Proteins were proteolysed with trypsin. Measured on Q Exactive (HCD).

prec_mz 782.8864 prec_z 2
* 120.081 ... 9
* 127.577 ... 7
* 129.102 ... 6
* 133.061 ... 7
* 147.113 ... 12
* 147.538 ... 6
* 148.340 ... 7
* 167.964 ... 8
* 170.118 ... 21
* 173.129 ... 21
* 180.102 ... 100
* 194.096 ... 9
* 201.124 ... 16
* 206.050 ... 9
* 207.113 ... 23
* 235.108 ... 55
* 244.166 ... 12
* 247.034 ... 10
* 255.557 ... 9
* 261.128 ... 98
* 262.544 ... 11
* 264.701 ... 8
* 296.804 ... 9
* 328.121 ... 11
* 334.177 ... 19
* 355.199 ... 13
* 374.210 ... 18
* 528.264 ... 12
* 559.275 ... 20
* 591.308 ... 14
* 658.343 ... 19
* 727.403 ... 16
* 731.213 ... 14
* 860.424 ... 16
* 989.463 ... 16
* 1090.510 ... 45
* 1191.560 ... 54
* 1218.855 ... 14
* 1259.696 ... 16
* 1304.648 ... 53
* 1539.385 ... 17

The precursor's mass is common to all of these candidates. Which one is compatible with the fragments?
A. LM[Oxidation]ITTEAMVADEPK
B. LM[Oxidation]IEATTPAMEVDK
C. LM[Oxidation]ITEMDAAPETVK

The answer is LM[Oxidation]ITTEAMVADEPK, option A. Tally of matched b and y ions: 11 for A, 5 for B and 6 for C.

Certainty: 99%
Labelled peaks: y1-H2O at 129.10, y1 at 147.11, y2 at 244.17, b2 at 261.13, y3-H2O at 355.20, b3 at 374.21, y5 at 559.28, y6 at 658.34, y8 at 860.42, y9 at 989.46, y10 at 1090.51, y11 at 1191.56, y12 at 1304.65